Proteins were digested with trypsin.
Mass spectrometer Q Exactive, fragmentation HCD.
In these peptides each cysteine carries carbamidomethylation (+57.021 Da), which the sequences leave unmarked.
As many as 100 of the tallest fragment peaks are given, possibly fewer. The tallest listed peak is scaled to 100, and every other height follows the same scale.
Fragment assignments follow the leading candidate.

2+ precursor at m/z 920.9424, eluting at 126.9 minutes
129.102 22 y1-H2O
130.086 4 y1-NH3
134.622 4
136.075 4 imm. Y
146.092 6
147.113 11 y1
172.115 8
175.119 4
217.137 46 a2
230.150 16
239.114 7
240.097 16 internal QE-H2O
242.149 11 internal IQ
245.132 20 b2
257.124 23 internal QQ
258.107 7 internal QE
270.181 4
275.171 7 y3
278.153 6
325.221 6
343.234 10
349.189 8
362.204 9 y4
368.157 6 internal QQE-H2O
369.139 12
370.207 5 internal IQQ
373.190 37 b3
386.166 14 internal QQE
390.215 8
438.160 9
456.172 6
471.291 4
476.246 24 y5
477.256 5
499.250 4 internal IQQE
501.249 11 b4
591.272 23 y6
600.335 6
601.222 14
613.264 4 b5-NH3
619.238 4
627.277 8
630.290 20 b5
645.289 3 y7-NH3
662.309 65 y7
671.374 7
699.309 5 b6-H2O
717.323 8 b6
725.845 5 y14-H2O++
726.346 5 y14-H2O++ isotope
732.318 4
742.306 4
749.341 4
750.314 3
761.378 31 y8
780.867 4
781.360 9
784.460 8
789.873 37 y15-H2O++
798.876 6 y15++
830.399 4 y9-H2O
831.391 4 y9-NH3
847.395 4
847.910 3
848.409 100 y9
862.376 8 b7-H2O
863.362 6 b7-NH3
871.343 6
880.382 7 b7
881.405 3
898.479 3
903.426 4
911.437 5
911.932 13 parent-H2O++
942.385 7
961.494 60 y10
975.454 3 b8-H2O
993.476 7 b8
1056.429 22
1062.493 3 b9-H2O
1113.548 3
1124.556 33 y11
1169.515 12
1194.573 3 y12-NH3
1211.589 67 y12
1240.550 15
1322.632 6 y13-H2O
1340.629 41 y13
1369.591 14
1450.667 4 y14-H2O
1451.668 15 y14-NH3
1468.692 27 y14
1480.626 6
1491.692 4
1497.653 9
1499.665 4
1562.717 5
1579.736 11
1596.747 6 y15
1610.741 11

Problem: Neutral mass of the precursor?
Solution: The m/z less the proton mass (1.00728), all multiplied by 2, is 1839.870 Da.

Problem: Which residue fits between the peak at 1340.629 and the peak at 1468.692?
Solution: With a residue mass of 128.059, glutamine (Q) matches the gap of 128.063.

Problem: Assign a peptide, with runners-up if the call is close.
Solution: MIQQESYLSVADNSGAK - very strong, 99%

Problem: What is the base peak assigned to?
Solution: The ion y9 gives the peak at m/z 848.409; it corresponds to the last 9 residues (SVADNSGAK), charge 1+.

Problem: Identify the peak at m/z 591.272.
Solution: Ion: y6. m/z: 591.272. Corresponds to the last 6 residues (DNSGAK), charge 1+.